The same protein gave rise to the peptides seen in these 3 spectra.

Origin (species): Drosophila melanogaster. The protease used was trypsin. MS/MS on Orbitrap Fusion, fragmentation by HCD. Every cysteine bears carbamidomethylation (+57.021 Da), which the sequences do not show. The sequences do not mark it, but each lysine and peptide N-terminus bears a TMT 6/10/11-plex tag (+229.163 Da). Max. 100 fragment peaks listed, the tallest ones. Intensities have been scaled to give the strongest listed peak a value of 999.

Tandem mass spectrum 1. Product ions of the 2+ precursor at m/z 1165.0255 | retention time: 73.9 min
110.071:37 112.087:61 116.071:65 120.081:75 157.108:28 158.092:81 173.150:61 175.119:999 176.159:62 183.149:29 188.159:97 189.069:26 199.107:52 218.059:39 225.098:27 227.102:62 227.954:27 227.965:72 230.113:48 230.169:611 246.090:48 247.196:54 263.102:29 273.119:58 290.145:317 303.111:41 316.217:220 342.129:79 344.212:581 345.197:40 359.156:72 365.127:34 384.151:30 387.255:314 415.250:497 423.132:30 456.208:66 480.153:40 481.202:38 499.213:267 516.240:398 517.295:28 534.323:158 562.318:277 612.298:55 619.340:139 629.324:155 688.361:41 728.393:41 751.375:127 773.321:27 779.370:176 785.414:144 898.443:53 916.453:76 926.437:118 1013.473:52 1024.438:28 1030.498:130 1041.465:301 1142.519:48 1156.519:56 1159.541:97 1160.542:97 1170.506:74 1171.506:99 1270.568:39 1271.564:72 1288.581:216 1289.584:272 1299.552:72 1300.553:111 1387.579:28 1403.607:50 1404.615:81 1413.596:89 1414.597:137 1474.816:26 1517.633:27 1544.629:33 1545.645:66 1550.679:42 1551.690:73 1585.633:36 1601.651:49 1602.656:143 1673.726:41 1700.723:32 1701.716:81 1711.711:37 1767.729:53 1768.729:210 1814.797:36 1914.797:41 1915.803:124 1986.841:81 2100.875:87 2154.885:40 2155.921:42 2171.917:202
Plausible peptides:
- NAFGCFDEENMGVLPEDR: very strong, 99%
Peak assignments: imm(R-NH3) = 112.09, imm(F) = 120.08, y1-H2O = 157.11, y1-NH3 = 158.09, y1 = 175.12, int(MG) = 189.07, int(PE-CO) = 199.11, int(GC) = 218.06, int(PE) = 227.10, whole tag = 230.17, int(NM) = 246.09, int(FD) = 263.10, y2-NH3 = 273.12, y2 = 290.15, int(NMG) = 303.11, a1 = 316.22, int(PED) = 342.13, b1 = 344.21, int(FGC) = 365.13, a2 = 387.26, b2 = 415.25, int(CFD) = 423.13, int(GCFD) = 480.15, y4-NH3 = 499.21, y4 = 516.24, a3 = 534.32, b3 = 562.32, y5-NH3 = 612.30, b4 = 619.34, y5 = 629.32, y6 = 728.39, a5 = 751.38, b5 = 779.37, y7 = 785.41, y8-H2O = 898.44, y8 = 916.45, b6 = 926.44, y9-NH3 = 1013.47, b7-NH3 = 1024.44, y9 = 1030.50, b7 = 1041.47, y10-NH3 = 1142.52, parent-NH3²⁺ = 1156.52, y10 = 1159.54, y10 M+1 = 1160.54, b8 = 1170.51, b8 M+1 = 1171.51, y11-H2O = 1270.57, y11-NH3 = 1271.56, y11 = 1288.58, y11 M+1 = 1289.58, b9 = 1299.55, b9 M+1 = 1300.55, y12 = 1403.61, y12 M+1 = 1404.62, b10 = 1413.60, b10 M+1 = 1414.60, b11 = 1544.63, y13 = 1550.68, y13 M+1 = 1551.69, b12 = 1601.65, b13 = 1700.72, y15 = 1767.73, y16 = 1914.80

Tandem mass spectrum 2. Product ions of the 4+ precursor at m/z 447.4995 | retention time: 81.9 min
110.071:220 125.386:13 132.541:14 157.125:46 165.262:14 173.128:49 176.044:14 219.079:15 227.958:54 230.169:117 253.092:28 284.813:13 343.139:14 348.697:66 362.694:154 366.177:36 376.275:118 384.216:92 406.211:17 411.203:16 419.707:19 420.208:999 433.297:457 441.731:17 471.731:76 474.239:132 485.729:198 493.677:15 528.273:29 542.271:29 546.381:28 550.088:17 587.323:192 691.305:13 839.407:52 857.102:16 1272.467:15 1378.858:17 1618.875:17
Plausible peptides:
- EDLHDMLASLGK: very strong, 99%
Peak assignments: imm(H) = 110.07, whole tag = 230.17, int(HD) = 253.09, b4²⁺ = 362.69, int(DLH) = 366.18, y1 = 376.28, b5-H2O²⁺ = 411.20, b5²⁺ = 420.21, y2 = 433.30, b2 = 474.24, b6²⁺ = 485.73, b7²⁺ = 542.27, y3 = 546.38, b3 = 587.32, b5 = 839.41

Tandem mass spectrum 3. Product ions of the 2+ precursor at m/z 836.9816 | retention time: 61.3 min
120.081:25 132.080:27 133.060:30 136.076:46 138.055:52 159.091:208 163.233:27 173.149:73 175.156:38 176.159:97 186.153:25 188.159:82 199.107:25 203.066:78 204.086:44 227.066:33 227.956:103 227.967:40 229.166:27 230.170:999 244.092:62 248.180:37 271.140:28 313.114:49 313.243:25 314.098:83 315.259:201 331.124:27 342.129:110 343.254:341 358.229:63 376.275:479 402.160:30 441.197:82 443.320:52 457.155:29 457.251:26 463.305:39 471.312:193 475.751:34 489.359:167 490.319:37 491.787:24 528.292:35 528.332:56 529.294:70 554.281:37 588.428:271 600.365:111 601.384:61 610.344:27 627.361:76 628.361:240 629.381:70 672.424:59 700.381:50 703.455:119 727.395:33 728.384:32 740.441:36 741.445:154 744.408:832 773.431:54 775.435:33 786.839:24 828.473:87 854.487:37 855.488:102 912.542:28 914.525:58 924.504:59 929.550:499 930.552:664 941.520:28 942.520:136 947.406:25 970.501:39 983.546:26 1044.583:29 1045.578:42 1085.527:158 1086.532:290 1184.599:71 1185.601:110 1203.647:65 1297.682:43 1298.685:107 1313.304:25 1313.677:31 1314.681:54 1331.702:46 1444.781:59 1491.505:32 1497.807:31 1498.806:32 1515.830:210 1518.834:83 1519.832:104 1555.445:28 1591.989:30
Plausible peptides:
- LQGTDPEDVIK: very strong, 99%
Peak assignments: whole tag = 230.17, a1 = 315.26, int(DPE) = 342.13, b1 = 343.25, y1 = 376.28, int(QGTD) = 402.16, int(PEDV) = 441.20, a2 = 443.32, int(DPED) = 457.16, b2 = 471.31, y2 = 489.36, b3 = 528.33, int(PEDVI) = 554.28, y3 = 588.43, a4 = 601.38, b4 = 629.38, y4 = 703.46, b5 = 744.41, parent-NH3²⁺ = 828.47, y6 = 929.55, b7 = 970.50, y7 = 1044.58, b8 = 1085.53, b9 = 1184.60, b10 = 1297.68, y10-NH3 = 1313.68

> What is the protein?
Myosin regulatory light chain sqh (sqh, P40423).

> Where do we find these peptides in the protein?
EDLHDMLASLGK (54-65), LQGTDPEDVIK (96-106), NAFGCFDEENMGVLPEDR (107-124).

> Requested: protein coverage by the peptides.
The peptides include 41 of the 174 residues of the protein (24%).